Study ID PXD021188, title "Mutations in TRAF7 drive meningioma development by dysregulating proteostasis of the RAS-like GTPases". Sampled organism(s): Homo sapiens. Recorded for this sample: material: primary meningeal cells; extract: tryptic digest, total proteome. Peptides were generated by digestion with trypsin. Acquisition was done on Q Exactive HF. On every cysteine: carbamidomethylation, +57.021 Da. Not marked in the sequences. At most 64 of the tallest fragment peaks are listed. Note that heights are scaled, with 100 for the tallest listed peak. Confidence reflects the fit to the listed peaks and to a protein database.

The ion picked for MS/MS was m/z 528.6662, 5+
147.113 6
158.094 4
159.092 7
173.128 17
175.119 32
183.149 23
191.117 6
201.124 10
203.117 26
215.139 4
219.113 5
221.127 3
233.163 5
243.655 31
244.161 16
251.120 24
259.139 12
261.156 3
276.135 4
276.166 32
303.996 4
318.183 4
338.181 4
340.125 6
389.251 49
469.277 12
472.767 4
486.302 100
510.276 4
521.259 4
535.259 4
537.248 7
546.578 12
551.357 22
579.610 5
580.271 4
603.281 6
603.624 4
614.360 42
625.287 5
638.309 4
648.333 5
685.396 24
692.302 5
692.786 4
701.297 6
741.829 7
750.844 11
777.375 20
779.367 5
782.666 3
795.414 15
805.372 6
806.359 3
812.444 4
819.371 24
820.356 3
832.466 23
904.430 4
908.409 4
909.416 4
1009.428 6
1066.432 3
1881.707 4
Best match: CTYRPAMEGPHTVHVAFAGAPITR
Certainty: 0.99
Also possible: none close
Modifications: only the fixed ones
Elemental formula: C116H179N35O32S2
Monoisotopic mass: 2638.2897 Da
Precursor error: +1.9 ppm
Bonds covered: 13 of 23
Protein match: Filamin-C (FLNC, Q14315)
Organism: Homo sapiens
Observed mass: 2638.295 Da
Stretches of unproven order: C1-E8, P10-T12, G19-A20
Annotation:
486.302	y4
389.251	y3
614.360	y6
276.166	y2
175.119	y1
243.655	y4(2+)
685.396	y7
819.371	b14(2+)
832.466	y8
173.128	internal TV-28
469.277	y4-17
259.139	y2-17
546.578	b14(3+)
750.844	b13(2+)
201.124	internal TV
741.829	b13-18(2+)
603.281	b16(3+)
701.297	b12(2+)
1009.428	b8
191.117	internal AF-28
579.610	b15(3+)
692.302	b12-18(2+)
219.113	internal AF
158.094	y1-17
276.135	internal FAG
904.430	b16(2+)
338.181	internal HTV
215.139	internal IT
692.786	b12-17(2+)
318.183	internal VAF
1066.432	b9